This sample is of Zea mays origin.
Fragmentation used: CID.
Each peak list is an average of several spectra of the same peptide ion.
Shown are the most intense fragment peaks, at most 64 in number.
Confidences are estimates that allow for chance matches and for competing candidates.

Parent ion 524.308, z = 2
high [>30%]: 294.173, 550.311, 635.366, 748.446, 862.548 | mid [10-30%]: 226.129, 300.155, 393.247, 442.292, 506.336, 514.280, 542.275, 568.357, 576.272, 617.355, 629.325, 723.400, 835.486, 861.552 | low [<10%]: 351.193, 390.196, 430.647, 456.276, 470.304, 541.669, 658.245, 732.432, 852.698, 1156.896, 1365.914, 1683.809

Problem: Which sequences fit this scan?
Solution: DALIELVFK
Confidence: 0.99

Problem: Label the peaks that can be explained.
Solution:
ion	m/z
y2	294.173
b3	300.155
y3	393.247
y4	506.336
a5	514.280
b5	542.275
y5-18	617.355
y5	635.366
y6	748.446
y7	861.552

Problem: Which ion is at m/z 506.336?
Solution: m/z 506.336, ion y4, the last 4 residues (LVFK), charge 1+.